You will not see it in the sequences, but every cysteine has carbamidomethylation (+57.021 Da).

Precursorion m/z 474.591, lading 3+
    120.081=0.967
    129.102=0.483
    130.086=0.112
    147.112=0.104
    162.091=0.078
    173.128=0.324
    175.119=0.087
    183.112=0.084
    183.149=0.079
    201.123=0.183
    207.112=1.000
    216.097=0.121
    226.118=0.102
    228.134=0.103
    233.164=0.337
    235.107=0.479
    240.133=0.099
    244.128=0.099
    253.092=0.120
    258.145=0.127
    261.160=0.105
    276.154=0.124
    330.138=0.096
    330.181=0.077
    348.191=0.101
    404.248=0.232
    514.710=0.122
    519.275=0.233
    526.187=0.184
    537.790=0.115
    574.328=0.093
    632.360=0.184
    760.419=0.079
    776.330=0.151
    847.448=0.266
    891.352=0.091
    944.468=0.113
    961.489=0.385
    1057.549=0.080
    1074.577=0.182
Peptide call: ISFLNSQIDKEK, 0.99
Formula: C63H104N16O21; Share of listed intensity explained: 85%; Cleavages seen: 10 of 11; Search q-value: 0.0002; Order not fixed by the main ion series: I1-S2
Matched peaks:
    120.081=0.967 [F immonium]
    129.102=0.483 [y1-H2O]
    130.086=0.112 [y1-NH3]
    147.112=0.104 [y1]
    162.091=0.078 [n/a]
    173.128=0.324 [a2]
    175.119=0.087 [n/a]
    183.112=0.084 [b2-H2O]
    183.149=0.079 [n/a]
    201.123=0.183 [b2]
    207.112=1.000 [int SF-CO]
    216.097=0.121 [int SQ]
    226.118=0.102 [n/a]
    228.134=0.103 [int LN]
    233.164=0.337 [int FL-CO]
    235.107=0.479 [int SF]
    240.133=0.099 [n/a]
    244.128=0.099 [int DK]
    253.092=0.120 [n/a]
    258.145=0.127 [y2-H2O]
    261.160=0.105 [int FL]
    276.154=0.124 [y2]
    330.138=0.096 [int NSQ]
    330.181=0.077 [b3-H2O]
    348.191=0.101 [b3]
    404.248=0.232 [y3]
    514.710=0.122 [n/a]
    519.275=0.233 [y4]
    526.187=0.184 [n/a]
    537.790=0.115 [y9^2]
    574.328=0.093 [n/a]
    632.360=0.184 [y5]
    760.419=0.079 [y6]
    776.330=0.151 [n/a]
    847.448=0.266 [y7]
    891.352=0.091 [n/a]
    944.468=0.113 [y8-NH3]
    961.489=0.385 [y8]
    1057.549=0.080 [y9-NH3]
    1074.577=0.182 [y9]

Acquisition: In terms of species, the sample is from Mus musculus. The sample: material: male germ cells; fraction: fraction 4. Proteins were subjected to digestion with trypsin. MS instrument: Q Exactive HF | fragmentation: HCD.